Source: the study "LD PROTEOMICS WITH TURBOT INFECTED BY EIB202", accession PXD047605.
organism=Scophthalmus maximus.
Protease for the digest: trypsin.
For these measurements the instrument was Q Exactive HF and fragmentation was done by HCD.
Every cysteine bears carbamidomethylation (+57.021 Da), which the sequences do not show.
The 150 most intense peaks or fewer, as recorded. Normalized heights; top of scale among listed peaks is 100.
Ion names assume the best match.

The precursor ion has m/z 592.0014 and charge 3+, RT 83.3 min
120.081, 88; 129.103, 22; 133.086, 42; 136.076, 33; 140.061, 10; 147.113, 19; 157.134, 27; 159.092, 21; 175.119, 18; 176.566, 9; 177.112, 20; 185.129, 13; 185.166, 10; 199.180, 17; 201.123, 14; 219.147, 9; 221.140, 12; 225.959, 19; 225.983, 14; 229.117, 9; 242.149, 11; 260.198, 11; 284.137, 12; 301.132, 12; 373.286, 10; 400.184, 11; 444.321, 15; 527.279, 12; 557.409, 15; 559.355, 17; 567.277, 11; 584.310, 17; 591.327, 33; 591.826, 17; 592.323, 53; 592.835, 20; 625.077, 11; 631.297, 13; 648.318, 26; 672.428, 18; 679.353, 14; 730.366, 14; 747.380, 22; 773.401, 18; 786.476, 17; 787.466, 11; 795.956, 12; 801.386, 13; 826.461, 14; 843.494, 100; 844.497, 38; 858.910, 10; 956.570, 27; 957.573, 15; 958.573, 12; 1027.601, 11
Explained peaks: y1 (147.113), y2 (260.198), y3 (373.286), y4 (444.321), y5 (557.409), y6 (672.428), y7 (786.476), y8 (843.494), y9 (956.570), y10 (1027.601), b2 (301.132), b5 (648.318), b6 (747.380), y1-H2O (129.103), y8-NH3 (826.461), b5-NH3 (631.297), b6-NH3 (730.366), b7-NH3 (801.386), internal-AL-CO (157.134), internal-AL (185.129), internal-SI (201.123), internal-DI (229.117), internal-ALG (242.149), internal-LGND (400.184), F immonium (120.081), W immonium (159.092), y8 isotope (844.497), y9 isotope (957.573), y9 2nd isotope (958.573)
Rank 1: WNSIFVALGNDIALIK - very strong, 99%
Modifications: none
Chemical formula: C84H132N20O22
Calculated monoisotopic mass: 1772.9825 Da
Share of listed intensity explained: 57%
Backbone bonds with an ion: 12 of 15
Residues whose order the peaks leave open: W1-N2, S3-F5